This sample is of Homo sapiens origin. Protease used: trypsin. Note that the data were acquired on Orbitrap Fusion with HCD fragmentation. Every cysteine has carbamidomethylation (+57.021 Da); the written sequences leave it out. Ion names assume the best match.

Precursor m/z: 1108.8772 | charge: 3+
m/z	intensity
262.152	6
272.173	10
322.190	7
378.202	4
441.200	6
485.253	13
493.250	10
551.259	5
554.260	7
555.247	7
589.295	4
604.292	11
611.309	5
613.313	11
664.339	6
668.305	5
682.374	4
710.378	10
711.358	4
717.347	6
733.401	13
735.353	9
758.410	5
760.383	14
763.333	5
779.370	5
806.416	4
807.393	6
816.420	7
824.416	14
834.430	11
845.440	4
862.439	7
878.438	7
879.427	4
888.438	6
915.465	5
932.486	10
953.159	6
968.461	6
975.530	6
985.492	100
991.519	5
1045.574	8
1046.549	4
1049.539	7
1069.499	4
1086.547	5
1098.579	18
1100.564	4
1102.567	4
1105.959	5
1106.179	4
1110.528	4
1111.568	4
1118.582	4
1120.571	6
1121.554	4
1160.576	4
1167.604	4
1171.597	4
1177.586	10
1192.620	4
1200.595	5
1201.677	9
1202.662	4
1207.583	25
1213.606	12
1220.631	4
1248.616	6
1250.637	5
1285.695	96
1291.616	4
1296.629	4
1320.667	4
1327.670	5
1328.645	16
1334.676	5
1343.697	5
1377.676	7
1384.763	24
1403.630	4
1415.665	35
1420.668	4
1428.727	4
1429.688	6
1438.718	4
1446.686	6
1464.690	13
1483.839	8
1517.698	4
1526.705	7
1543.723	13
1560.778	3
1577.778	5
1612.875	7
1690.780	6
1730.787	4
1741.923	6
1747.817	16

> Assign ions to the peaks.
y2 at 322.19, y3 at 485.25, y4 at 613.31, y5 at 760.38, y6 at 888.44, y7 at 985.49, y7²⁺ at 493.25, y8 at 1098.58, y9 at 1213.61, y10 at 1328.65, y11 at 1415.67, y12 at 1543.72, y13 at 1690.78, y14 at 1747.82, b6 at 611.31, b7 at 710.38, b8 at 824.42, b10 at 1049.54, b11 at 1177.59, b12 at 1248.62, b13 at 1377.68, b14 at 1464.69, b15 at 1577.78, y7-NH3 at 968.46, y12-NH3 at 1526.71, y14-NH3 at 1730.79, b8-H2O at 806.42, b8-NH3 at 807.39, b11-NH3 at 1160.58, b14-H2O at 1446.69, b15-NH3 at 1560.78, a12 at 1220.63, PDEV internal at 441.20, PQQAE internal at 554.26, PDEVN internal at 555.25

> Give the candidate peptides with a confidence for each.
- VGLPDEVNPQQAESLGFQSDDLPQFQYFR, probability 0.99
Probably mixed in: TLYVEEVVPNVIEPSFGLGR (2+), giving b3 at 378.20, y7 at 733.40, b7 at 834.43, y9 at 975.53, y12 at 1285.70, y13 at 1384.76, y14 at 1483.84, y15 at 1612.88, y16 at 1741.92